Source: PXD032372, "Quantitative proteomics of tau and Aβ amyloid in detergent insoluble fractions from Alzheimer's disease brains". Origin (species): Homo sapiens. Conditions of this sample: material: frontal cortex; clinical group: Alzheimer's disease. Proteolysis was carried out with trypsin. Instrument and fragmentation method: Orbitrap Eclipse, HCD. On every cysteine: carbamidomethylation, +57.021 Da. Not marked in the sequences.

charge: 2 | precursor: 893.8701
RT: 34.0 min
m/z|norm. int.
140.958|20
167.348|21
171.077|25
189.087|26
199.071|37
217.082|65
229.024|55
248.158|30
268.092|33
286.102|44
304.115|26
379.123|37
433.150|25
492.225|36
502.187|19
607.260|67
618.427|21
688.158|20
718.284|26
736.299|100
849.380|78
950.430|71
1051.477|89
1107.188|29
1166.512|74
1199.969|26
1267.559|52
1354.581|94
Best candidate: ESSESTN(deam)TTIEDEDTK
How sure: 99%
Modifications: deamidation on N7 | Molecular formula: C69H111N17O38 | Calculated mass: 1785.7276 Da | Mass error: -1.1 ppm | Bonds covered: 12 of 15 | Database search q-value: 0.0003 | Source protein: Calcium/calmodulin-dependent protein kinase type II subunit alpha (CAMK2A, Q9UQM7) | Position in protein: 329-344 | Organism: Homo sapiens | Neutral mass: 1785.726 Da | Residues whose order the peaks leave open: E1-S2, E13-D14, T15-K16
Peak labels:
189.087: a2
199.071: b2-H2O
217.082: b2
248.158: y2
286.102: b3-H2O
304.115: b3
433.150: b4
492.225: y4
502.187: b5-H2O
607.260: y5
718.284: y6-H2O
736.299: y6
849.380: y7
950.430: y8
1051.477: y9
1166.512: y10
1267.559: y11
1354.581: y12